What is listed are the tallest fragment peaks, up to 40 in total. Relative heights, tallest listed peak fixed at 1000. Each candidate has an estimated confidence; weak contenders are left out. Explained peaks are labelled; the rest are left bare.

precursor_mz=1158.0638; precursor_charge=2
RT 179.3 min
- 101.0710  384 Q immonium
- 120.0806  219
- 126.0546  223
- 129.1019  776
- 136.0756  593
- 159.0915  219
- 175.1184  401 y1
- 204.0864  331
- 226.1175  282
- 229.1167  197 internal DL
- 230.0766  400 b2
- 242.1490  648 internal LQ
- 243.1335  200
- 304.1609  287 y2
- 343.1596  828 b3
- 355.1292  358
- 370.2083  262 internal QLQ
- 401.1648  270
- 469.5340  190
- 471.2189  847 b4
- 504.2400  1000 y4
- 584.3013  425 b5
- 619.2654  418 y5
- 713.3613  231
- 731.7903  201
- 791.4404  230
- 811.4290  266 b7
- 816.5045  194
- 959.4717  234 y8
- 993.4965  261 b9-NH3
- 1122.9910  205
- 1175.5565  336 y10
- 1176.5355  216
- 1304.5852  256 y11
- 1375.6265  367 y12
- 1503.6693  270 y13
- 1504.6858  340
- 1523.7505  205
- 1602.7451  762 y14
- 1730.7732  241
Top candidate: NDLQLQVQAESENLLDAEER via the M+1 peak - 90%
PTMs: none | Monoisotopic mass: 2313.1084 Da | Matched intensity: 61% | Bond coverage: 14 of 19 | Species: Homo sapiens | Residues whose order the peaks leave open: N1-D2, S11-E12, N13-L15, A17-E18

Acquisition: Organism of origin: Homo sapiens. Proteolysis: trypsin. For these spectra the fragmentation method was HCD.